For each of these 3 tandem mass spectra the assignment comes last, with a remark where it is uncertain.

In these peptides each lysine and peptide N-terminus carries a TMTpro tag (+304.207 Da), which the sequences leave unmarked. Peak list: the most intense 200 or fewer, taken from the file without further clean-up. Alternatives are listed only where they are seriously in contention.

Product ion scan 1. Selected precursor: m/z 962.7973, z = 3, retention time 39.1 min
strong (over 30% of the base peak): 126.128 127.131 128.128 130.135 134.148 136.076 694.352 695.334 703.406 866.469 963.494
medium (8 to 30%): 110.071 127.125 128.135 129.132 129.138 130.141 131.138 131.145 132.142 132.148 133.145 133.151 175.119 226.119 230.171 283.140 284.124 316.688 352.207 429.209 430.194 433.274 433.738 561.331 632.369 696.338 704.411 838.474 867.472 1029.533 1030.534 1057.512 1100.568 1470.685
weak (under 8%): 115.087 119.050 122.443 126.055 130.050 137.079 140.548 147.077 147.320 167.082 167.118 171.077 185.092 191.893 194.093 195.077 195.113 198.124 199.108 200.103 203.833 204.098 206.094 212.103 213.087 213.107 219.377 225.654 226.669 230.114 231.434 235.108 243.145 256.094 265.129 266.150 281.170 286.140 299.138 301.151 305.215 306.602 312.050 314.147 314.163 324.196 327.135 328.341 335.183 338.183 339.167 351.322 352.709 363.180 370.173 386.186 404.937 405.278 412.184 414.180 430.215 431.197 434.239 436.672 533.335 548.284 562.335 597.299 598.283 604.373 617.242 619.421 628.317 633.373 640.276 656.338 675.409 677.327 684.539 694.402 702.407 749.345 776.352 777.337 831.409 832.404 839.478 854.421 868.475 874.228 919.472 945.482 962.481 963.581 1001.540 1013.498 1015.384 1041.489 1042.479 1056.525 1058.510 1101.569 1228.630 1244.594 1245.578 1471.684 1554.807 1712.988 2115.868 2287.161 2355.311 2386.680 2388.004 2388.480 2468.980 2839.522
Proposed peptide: QQAAYYAQTSPQ[+0.9840]GMPQHPPAPQGQ (confidence 0.45); QQAAYYAQTSPQGMPQ[+0.9840]HPPAPQGQ (confidence 0.40); QQAAYYAQTSPQGMPQHPPAPQGQ isolated at M+1 (confidence 0.05)
Observed mass: 2885.370 Da
Annotation, taking the likeliest candidate: 147.077 (y1); 204.098 (y2); 429.209 (y4); 597.299 (y6); 694.352 (y7); 831.409 (y8); 1056.525 (y10); 1244.594 (y12); 1470.685 (y14); 433.274 (b1); 561.331 (b2); 632.369 (b3); 703.406 (b4); 866.469 (b5); 1029.533 (b6); 1100.568 (b7); 1228.630 (b8); 314.147 (y3-H2O); 412.184 (y4-NH3); 677.327 (y7-NH3); 405.278 (a1); 533.335 (a2); 604.373 (a3); 675.409 (a4); 838.474 (a5); 1001.540 (a6); 167.082 (internal SP-H2O); 167.118 (internal PP-CO); 185.092 (internal SP); 195.113 (internal PP); 198.124 (internal PQ-CO); 200.103 (internal QA); 212.103 (internal QT-H2O); 226.119 (internal PQ); 230.114 (internal QT); 235.108 (internal AY); 266.150 (internal PPA); 283.140 (internal PQG); 284.124 (internal PQ[+0.9840]G); 286.140 (internal TSP); 299.138 (internal YY-CO); 301.151 (internal AQT); 327.135 (internal YY); 363.180 (internal PQH); 414.180 (internal GMPQ); 548.284 (internal PPAPQG); 628.317 (internal PQHPPA); 640.276 (internal PQ[+0.9840]GMPQ); 110.071 (imm. H); 136.076 (imm. Y); 305.215 (cleaved tag); 126.128 (tag reporter); 127.125 (tag reporter); 127.131 (tag reporter); 128.128 (tag reporter); 128.135 (tag reporter); 129.132 (tag reporter); 129.138 (tag reporter); 130.135 (tag reporter); 130.141 (tag reporter); 131.138 (tag reporter); 131.145 (tag reporter); 132.142 (tag reporter); 132.148 (tag reporter); 133.145 (tag reporter); 133.151 (tag reporter); 134.148 (tag reporter); 137.079 (imm. Y iso1); 213.107 (internal QT-H2O iso1); 430.215 (y4 iso1); 562.335 (b2 iso1); 633.373 (b3 iso1); 704.411 (b4 iso1); 839.478 (a5 iso1); 867.472 (b5 iso1); 868.475 (b5 iso2); 1030.534 (b6 iso1); 1101.569 (b7 iso1); 1471.684 (y14 iso1)

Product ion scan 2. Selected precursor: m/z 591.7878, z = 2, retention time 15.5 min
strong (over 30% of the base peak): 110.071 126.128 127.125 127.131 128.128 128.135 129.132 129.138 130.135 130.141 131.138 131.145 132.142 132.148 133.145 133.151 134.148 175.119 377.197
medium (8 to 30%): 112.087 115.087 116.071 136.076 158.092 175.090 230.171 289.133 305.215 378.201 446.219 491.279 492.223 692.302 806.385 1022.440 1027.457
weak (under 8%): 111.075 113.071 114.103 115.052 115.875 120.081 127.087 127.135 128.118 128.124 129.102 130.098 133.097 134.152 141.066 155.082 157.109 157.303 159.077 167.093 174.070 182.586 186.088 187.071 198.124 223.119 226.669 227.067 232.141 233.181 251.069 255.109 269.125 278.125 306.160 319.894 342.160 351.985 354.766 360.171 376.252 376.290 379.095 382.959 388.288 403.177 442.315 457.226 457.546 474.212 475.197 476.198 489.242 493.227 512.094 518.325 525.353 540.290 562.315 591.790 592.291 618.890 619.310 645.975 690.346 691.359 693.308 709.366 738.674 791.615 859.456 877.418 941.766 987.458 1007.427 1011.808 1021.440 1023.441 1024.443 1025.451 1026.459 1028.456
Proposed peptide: ADAEN[+0.9840]AMR (confidence 0.99)
PTMs: deamidation on N5
Theoretical neutral mass: 1181.5671 Da
Observed mass: 1181.561 Da
Order taken from the database: none
Annotation: 175.119 (y1); 306.160 (y2); 377.197 (y3); 492.223 (y4); 692.302 (y6); 376.252 (b1); 491.279 (b2); 562.315 (b3); 691.359 (b4); 806.385 (b5); 877.418 (b6); 157.109 (y1-H2O); 158.092 (y1-NH3); 289.133 (y2-NH3); 360.171 (y3-NH3); 474.212 (y4-H2O); 475.197 (y4-NH3); 591.790 (p++); 159.077 (internal DA-CO); 187.071 (internal DA); 112.087 (imm. R-NH3); 305.215 (cleaved tag); 126.128 (tag reporter); 127.125 (tag reporter); 127.131 (tag reporter); 127.135 (tag reporter); 128.124 (tag reporter); 128.128 (tag reporter); 128.135 (tag reporter); 129.132 (tag reporter); 129.138 (tag reporter); 130.135 (tag reporter); 130.141 (tag reporter); 131.138 (tag reporter); 131.145 (tag reporter); 132.142 (tag reporter); 132.148 (tag reporter); 133.145 (tag reporter); 133.151 (tag reporter); 134.148 (tag reporter); 134.152 (tag reporter); 378.201 (y3 iso1); 476.198 (y4-NH3 iso1); 493.227 (y4 iso1); 592.291 (p++ iso1); 693.308 (y6 iso1)

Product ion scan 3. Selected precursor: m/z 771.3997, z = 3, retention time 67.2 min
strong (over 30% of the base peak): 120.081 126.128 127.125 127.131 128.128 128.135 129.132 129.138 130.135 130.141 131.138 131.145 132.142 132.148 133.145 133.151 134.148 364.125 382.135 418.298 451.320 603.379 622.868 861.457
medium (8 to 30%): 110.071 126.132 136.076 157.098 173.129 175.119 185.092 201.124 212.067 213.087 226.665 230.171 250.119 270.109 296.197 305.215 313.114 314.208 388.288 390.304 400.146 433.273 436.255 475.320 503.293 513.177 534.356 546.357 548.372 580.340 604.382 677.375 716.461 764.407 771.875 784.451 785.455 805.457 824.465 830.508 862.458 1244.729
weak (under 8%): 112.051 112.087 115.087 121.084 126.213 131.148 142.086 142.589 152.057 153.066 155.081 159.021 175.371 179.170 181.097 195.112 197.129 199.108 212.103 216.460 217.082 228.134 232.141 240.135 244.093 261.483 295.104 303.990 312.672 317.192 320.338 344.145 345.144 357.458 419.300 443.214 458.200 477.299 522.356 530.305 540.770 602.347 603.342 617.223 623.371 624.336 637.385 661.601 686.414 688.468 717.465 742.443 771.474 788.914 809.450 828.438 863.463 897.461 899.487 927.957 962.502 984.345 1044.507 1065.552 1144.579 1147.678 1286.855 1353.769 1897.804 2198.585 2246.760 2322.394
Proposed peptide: LQGINCGPDFTPSFANLGR isolated at M+1 (confidence 0.99)
PTMs: only the fixed ones
Theoretical neutral mass: 2310.1751 Da
Observed mass: 2311.177 Da (M+1 peak)
Order taken from the database: C6-F10, A15-L17
Annotation: 175.119 (y1); 232.141 (y2); 530.305 (y5); 677.375 (y6); 764.407 (y7); 861.457 (y8); 962.502 (y9); 418.298 (b1); 546.357 (b2); 603.379 (b3); 716.461 (b4); 830.508 (b5); 390.304 (a1); 688.468 (a4); 270.109 (internal GPD); 112.087 (imm. R-NH3); 120.081 (imm. F); 305.215 (cleaved tag); 126.128 (tag reporter); 126.132 (tag reporter); 127.125 (tag reporter); 127.131 (tag reporter); 128.128 (tag reporter); 128.135 (tag reporter); 129.132 (tag reporter); 129.138 (tag reporter); 130.135 (tag reporter); 130.141 (tag reporter); 131.138 (tag reporter); 131.145 (tag reporter); 131.148 (tag reporter); 132.142 (tag reporter); 132.148 (tag reporter); 133.145 (tag reporter); 133.151 (tag reporter); 134.148 (tag reporter); 121.084 (imm. F iso1); 419.300 (b1 iso1); 604.382 (b3 iso1); 717.465 (b4 iso1); 862.458 (y8 iso1); 863.463 (y8 iso2)

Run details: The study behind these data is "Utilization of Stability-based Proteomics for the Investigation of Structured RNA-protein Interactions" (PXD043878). The sample material stems from Homo sapiens. Conditions of this sample: strain: LNCaP; material: nuclear lysate. Protease for the digest: trypsin. The peptide ions were fragmented by HCD; the mass spectrometer was Orbitrap Exploris 480.